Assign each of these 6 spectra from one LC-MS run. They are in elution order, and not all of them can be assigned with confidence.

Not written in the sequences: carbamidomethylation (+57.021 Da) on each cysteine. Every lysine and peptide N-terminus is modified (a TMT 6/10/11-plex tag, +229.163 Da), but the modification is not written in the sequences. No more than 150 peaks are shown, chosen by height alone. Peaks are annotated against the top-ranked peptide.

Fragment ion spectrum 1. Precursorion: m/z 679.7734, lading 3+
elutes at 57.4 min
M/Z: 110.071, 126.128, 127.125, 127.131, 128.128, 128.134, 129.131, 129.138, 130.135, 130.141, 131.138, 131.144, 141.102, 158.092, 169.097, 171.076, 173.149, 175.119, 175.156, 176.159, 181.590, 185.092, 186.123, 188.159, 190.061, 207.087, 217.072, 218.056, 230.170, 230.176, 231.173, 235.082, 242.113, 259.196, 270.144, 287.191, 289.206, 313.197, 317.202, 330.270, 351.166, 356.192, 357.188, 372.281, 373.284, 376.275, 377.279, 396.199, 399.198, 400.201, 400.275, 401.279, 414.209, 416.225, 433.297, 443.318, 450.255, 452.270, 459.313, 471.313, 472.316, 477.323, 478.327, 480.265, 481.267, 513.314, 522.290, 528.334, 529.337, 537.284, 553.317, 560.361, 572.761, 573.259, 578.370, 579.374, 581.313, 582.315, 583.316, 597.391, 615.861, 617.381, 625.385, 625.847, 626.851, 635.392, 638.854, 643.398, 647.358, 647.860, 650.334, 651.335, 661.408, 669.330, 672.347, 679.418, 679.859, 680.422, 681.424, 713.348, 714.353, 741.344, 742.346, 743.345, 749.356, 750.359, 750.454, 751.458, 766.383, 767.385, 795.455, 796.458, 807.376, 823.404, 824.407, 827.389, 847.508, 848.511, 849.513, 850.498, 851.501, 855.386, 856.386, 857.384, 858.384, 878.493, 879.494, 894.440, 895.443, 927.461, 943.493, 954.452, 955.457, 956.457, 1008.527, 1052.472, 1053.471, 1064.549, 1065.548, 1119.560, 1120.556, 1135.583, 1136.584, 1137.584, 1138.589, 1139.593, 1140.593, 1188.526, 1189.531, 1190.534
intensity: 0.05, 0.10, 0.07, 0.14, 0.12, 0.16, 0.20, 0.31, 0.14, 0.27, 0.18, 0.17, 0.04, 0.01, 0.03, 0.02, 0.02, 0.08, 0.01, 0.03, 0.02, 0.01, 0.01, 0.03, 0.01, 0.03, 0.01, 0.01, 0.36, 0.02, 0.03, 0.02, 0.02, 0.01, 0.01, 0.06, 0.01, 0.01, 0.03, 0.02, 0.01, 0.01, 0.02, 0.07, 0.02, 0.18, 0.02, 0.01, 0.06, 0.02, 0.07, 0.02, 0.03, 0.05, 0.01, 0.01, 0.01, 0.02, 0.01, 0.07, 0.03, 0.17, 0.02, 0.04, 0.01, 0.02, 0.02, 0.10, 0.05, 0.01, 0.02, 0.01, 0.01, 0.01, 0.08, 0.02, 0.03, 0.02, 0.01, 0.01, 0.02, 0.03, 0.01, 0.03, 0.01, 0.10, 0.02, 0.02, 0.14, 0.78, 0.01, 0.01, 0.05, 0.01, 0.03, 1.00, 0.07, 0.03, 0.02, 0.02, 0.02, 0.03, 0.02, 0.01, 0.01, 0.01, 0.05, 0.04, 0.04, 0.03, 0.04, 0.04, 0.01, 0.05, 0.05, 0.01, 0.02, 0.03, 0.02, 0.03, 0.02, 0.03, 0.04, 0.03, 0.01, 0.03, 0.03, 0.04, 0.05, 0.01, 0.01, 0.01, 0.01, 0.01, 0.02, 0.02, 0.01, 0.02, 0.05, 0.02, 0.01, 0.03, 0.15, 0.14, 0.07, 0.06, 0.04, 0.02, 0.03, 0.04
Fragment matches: -
Assignment: none found

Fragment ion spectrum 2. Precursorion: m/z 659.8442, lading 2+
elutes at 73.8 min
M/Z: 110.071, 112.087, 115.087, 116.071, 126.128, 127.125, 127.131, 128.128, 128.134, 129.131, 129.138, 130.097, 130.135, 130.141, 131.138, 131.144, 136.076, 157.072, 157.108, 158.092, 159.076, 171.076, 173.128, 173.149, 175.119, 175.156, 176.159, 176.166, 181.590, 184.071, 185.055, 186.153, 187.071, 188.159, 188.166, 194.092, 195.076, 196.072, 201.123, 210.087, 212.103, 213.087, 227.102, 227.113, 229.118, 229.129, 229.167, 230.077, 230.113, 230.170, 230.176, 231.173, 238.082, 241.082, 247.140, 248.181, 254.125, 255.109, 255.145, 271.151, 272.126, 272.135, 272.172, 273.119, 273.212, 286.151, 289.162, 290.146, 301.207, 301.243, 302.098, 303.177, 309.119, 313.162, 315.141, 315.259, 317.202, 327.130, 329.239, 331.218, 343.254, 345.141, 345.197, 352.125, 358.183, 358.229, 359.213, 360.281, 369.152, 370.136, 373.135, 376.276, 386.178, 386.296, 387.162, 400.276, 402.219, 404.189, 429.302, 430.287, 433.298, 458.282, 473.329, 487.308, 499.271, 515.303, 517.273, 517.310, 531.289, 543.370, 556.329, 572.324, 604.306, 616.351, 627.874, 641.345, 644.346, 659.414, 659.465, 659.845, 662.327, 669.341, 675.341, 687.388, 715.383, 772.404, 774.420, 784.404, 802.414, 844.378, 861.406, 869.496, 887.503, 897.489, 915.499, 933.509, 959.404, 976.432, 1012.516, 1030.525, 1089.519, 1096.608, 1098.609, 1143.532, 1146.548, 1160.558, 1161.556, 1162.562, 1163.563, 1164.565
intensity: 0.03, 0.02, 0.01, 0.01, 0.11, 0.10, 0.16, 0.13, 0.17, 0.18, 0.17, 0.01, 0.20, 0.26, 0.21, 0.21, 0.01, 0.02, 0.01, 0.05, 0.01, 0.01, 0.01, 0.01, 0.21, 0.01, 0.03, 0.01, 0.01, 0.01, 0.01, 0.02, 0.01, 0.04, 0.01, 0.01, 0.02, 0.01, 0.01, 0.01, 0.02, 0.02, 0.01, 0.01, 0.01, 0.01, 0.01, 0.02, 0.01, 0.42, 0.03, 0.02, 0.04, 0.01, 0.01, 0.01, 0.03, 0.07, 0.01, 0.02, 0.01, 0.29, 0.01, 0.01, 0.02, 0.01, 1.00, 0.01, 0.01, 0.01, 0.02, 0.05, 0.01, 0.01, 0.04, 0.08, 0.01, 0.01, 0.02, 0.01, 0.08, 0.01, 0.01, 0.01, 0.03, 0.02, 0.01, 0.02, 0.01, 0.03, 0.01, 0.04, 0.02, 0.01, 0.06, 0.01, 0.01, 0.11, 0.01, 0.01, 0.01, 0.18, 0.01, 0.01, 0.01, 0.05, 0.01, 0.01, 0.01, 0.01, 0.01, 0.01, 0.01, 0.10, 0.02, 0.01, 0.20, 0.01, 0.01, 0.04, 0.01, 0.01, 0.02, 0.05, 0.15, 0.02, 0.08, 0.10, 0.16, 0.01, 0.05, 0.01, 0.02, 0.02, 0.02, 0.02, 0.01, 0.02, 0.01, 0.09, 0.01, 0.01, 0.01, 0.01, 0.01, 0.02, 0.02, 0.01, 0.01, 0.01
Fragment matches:
| m/z | ion |
|---|---|
| 112.09 | immonium R-NH3 |
| 126.13 | reporter ion |
| 127.13 | reporter ion |
| 127.13 | reporter ion |
| 128.13 | reporter ion |
| 128.13 | reporter ion |
| 129.13 | reporter ion |
| 129.14 | reporter ion |
| 130.14 | reporter ion |
| 130.14 | reporter ion |
| 131.14 | reporter ion |
| 131.14 | reporter ion |
| 157.11 | y1-H2O |
| 158.09 | y1-NH3 |
| 175.12 | y1 |
| 201.12 | internal DL-CO |
| 229.12 | internal DL |
| 230.08 | internal DN |
| 230.17 | whole tag |
| 231.17 | whole tag iso1 |
| 271.15 | y2-H2O |
| 272.14 | y2-NH3 |
| 289.16 | y2 |
| 331.22 | a1 |
| 359.21 | b1 |
| 386.18 | y3-H2O |
| 387.16 | y3-NH3 |
| 404.19 | y3 |
| 517.27 | y4 |
| 659.85 | precursor^2 |
| 774.42 | a5 |
| 784.40 | b5-H2O |
| 802.41 | b5 |
| 887.50 | a6 |
| 897.49 | b6-H2O |
| 915.50 | b6 |
| 1012.52 | b7-H2O |
| 1030.53 | b7 |
Assignment: ESQDLLDNR
ID confidence: 0.65
Other contenders: none found

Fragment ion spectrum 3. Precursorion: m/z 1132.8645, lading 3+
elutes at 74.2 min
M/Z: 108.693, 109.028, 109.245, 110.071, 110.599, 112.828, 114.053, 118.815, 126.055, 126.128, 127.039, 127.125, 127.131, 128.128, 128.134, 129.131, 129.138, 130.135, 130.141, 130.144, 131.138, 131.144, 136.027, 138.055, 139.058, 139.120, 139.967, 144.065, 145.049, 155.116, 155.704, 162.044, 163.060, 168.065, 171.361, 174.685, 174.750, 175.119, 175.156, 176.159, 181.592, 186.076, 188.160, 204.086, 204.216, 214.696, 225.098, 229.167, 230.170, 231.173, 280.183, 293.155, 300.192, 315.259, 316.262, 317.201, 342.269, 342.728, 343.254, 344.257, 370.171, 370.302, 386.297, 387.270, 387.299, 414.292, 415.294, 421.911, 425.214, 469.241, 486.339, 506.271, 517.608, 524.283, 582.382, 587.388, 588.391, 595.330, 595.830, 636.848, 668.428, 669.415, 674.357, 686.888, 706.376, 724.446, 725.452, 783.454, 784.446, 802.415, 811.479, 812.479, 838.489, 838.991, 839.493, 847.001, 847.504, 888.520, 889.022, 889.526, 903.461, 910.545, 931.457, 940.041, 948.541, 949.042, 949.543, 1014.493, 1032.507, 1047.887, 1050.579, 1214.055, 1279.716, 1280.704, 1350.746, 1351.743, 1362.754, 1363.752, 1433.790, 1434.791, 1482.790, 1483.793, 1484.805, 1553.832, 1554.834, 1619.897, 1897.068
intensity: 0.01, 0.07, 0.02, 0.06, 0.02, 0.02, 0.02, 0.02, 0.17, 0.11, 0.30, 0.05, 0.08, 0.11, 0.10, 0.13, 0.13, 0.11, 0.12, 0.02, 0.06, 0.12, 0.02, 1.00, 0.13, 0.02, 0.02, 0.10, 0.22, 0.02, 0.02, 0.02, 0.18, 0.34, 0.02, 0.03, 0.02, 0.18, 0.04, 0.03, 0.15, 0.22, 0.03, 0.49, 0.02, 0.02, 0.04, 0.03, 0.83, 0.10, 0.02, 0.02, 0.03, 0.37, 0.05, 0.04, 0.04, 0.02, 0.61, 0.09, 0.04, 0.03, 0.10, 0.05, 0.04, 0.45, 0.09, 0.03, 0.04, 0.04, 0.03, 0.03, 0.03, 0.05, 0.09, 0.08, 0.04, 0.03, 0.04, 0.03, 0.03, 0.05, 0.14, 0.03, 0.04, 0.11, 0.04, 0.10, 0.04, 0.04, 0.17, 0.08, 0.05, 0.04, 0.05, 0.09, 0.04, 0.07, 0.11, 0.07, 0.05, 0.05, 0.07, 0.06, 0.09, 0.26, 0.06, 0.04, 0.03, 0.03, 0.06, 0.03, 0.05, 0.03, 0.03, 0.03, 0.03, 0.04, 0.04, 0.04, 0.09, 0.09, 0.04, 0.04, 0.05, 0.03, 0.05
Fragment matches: -
Assignment: not identified

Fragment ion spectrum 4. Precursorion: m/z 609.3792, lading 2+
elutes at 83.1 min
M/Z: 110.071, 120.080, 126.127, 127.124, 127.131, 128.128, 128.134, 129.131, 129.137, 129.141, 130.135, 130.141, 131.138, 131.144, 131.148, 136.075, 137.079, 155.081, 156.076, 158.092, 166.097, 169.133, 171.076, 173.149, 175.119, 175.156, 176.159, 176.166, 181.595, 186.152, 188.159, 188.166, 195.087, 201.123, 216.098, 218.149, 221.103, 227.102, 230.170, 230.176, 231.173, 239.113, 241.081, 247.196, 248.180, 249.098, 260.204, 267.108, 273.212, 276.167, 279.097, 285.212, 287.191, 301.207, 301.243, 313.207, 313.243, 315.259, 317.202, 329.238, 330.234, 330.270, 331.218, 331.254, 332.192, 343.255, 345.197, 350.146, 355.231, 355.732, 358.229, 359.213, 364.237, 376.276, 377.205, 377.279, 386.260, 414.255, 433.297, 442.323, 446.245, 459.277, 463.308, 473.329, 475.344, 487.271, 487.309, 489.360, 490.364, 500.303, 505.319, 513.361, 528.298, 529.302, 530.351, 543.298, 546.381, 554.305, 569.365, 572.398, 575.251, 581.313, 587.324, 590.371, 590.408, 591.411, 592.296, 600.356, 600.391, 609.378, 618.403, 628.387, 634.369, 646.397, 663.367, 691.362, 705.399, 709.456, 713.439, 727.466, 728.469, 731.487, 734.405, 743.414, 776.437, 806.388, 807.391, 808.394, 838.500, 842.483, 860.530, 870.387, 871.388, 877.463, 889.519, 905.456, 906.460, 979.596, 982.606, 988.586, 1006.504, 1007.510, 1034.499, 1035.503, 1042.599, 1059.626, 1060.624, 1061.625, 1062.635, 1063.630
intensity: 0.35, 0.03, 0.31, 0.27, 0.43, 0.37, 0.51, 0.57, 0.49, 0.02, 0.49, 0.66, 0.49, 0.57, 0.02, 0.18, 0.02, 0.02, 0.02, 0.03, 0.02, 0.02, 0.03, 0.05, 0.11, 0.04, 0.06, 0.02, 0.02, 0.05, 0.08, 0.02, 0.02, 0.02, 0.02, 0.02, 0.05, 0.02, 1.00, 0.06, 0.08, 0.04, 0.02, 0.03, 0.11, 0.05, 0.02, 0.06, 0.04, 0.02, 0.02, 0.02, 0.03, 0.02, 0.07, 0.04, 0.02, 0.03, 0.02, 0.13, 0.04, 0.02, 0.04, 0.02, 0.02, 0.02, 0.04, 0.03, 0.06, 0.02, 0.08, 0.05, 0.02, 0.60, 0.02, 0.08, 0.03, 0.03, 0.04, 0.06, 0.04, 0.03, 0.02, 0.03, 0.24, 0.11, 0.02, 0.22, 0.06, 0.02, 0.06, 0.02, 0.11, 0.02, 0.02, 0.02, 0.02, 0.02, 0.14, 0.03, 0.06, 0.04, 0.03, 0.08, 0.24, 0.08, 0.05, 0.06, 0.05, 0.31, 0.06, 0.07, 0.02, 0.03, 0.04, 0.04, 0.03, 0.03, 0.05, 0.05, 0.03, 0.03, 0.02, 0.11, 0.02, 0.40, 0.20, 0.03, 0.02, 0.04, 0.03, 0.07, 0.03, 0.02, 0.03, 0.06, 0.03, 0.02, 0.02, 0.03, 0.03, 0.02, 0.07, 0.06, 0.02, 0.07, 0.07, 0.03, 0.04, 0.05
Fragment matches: -
Assignment: unknown

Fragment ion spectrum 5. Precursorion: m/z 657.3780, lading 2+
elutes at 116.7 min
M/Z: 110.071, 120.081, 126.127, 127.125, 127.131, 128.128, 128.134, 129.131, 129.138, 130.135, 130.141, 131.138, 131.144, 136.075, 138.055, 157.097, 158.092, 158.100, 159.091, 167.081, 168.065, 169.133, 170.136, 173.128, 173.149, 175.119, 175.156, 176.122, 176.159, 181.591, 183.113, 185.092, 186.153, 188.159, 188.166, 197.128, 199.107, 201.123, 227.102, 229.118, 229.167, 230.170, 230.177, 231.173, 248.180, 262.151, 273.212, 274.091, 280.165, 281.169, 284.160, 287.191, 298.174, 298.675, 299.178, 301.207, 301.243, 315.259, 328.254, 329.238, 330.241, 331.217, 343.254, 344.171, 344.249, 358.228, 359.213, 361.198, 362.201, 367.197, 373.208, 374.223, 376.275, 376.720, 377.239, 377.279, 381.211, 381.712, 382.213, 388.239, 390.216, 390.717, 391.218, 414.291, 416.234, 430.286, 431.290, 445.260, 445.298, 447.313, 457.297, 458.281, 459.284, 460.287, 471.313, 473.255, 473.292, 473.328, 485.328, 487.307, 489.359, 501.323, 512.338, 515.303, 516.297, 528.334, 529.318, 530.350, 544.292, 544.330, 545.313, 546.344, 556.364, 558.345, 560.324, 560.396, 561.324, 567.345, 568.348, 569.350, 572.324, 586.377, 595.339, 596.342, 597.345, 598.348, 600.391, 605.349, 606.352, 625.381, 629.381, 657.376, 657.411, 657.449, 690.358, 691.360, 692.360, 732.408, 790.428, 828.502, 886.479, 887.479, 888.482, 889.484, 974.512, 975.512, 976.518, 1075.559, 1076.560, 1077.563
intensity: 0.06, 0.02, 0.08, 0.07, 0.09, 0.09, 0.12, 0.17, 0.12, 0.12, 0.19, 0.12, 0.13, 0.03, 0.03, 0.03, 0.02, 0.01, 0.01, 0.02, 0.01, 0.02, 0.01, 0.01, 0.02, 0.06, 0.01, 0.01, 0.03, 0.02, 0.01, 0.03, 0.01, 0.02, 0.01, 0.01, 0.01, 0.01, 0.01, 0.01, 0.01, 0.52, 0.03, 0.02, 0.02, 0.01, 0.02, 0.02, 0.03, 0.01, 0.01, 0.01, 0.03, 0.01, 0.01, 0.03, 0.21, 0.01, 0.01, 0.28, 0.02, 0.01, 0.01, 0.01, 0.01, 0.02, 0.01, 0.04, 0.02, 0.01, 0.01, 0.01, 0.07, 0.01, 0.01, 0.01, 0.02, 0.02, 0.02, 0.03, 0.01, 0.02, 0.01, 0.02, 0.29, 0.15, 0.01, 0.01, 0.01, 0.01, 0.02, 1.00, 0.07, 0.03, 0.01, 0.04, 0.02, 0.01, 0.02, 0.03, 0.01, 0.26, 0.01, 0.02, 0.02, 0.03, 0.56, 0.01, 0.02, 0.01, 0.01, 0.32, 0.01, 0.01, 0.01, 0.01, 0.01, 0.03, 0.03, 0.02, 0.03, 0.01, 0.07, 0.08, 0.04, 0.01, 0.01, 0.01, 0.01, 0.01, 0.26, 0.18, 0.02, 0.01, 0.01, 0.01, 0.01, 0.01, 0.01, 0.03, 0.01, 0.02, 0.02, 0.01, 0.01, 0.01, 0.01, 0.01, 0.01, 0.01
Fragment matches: -
Assignment: unidentified

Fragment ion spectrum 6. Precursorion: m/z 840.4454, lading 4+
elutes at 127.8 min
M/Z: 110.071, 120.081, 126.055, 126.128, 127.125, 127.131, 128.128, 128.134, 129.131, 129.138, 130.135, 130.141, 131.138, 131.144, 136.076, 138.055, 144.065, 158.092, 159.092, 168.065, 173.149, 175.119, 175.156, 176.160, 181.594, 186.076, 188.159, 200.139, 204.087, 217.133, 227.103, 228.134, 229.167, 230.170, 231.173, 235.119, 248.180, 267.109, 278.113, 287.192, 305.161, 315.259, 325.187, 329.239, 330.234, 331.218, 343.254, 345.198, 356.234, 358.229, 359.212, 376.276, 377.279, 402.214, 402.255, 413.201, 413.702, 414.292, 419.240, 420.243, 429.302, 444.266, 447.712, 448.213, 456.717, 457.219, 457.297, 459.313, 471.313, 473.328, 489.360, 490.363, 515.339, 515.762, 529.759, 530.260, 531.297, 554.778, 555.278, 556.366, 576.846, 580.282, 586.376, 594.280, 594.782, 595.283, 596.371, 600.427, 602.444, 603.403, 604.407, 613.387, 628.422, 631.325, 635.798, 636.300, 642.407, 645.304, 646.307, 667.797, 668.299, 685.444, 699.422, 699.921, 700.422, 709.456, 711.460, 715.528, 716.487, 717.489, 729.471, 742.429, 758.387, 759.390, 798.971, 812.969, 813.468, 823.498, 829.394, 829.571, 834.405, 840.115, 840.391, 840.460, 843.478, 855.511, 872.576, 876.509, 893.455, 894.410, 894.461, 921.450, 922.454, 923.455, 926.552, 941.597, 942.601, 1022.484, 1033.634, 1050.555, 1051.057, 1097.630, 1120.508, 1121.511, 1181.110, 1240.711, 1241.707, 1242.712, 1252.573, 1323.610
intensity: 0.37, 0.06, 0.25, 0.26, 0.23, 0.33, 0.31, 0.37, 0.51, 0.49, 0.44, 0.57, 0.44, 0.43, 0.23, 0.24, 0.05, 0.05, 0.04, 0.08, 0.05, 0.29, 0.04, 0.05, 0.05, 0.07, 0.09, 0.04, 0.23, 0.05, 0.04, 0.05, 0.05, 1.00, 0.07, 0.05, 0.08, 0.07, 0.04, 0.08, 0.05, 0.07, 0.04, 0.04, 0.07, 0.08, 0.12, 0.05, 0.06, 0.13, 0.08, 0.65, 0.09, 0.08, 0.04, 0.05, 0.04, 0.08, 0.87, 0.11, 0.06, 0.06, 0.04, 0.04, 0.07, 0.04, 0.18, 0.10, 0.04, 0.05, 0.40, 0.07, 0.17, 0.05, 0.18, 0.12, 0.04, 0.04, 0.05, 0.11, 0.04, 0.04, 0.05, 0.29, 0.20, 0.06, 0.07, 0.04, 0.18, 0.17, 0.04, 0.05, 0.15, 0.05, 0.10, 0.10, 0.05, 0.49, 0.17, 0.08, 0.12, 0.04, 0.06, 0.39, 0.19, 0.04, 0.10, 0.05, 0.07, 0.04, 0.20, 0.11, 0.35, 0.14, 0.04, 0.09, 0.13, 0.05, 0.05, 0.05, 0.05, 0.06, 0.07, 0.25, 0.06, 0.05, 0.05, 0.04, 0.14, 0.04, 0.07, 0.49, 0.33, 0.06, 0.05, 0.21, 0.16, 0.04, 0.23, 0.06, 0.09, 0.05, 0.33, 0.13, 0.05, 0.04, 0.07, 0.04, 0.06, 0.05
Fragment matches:
| m/z | ion |
|---|---|
| 110.07 | immonium H |
| 126.13 | reporter ion |
| 127.13 | reporter ion |
| 127.13 | reporter ion |
| 128.13 | reporter ion |
| 128.13 | reporter ion |
| 129.13 | reporter ion |
| 129.14 | reporter ion |
| 130.14 | reporter ion |
| 130.14 | reporter ion |
| 131.14 | reporter ion |
| 131.14 | reporter ion |
| 136.08 | immonium Y |
| 230.17 | whole tag |
| 231.17 | whole tag iso1 |
| 315.26 | a1 |
| 343.25 | b1 |
| 376.28 | y1 |
| 377.28 | y1 iso1 |
| 414.29 | b2 |
| 459.31 | y2-CH4SO |
| 515.34 | b3 |
| 596.37 | y3-CH4SO |
| 600.43 | a4 |
| 628.42 | b4 |
| 709.46 | y4-CH4SO |
| 711.46 | b5-H2O |
| 729.47 | b5 |
| 823.50 | y5-CH4SO |
| 876.51 | b6 |
| 1033.63 | y7-CH4SO |
| 1097.63 | y7 |
Assignment: LATLTM[Oxidation]QGQEYESGGSIIHPLNLHM[Oxidation]K
ID confidence: 0.70
Other contenders: none found
Likely also present: GAVVGEALKDPEVCTDPFR/3 at m/z 840.12, with y1 175.12, b2 358.23, y3 419.24, b3 457.30, b4 556.37, b5 613.39, b6 742.43, b7 813.47, y7 894.41, b8 926.55, y9 1120.51

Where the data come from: Origin (species): Sus scrofa domesticus. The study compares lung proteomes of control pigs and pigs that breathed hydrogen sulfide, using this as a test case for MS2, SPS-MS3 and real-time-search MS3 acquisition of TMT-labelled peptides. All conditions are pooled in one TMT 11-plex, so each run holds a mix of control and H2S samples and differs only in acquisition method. Conditions of this sample: material: lung tissue; tmt mix: control and hydrogen sulfide inhalation lung samples; fraction: fraction 4. Enzyme used for proteolysis: trypsin. Note that the data were acquired on Orbitrap Fusion Lumos with HCD fragmentation.